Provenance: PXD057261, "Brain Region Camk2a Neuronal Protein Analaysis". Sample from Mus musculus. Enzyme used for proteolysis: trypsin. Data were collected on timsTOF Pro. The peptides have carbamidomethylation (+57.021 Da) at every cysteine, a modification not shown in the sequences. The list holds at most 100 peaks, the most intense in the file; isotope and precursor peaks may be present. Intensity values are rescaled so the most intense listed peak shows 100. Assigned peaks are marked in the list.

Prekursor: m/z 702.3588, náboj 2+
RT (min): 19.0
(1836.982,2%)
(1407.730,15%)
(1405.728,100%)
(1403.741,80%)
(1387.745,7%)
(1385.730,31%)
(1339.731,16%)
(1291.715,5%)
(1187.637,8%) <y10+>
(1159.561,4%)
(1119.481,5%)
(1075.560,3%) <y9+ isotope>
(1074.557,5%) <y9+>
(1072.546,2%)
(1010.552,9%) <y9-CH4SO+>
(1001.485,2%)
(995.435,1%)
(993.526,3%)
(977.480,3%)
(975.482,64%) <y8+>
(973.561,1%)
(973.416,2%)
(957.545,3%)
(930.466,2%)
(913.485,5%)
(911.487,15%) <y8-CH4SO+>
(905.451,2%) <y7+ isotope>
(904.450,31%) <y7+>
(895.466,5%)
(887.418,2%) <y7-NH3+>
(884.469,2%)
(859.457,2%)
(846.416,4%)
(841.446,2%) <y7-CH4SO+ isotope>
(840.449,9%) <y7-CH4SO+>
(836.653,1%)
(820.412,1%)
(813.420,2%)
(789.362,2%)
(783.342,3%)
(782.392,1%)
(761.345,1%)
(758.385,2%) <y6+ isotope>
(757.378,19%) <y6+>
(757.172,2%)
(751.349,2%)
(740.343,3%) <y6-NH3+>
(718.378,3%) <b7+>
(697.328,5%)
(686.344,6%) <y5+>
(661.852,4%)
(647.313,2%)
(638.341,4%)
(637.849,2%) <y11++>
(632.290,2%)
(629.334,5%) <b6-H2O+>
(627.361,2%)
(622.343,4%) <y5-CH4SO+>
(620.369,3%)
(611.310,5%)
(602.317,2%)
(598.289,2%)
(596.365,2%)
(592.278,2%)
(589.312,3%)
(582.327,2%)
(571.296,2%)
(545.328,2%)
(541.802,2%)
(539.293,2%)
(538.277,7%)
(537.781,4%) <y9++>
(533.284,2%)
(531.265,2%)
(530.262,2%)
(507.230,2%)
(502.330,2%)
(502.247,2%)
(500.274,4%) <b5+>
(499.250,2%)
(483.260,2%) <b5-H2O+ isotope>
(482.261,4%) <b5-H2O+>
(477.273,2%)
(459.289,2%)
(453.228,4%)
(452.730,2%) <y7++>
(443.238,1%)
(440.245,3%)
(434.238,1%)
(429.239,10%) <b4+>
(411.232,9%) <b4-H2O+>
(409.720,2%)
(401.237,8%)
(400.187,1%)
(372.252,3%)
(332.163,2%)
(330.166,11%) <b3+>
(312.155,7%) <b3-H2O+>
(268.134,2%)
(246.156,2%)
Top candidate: ESLVAFAM(ox)QHVR
Estimated confidence: 99%
Mods: oxidation on M8
Chemical formula: C61H98N18O18S
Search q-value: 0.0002
Species: Mus musculus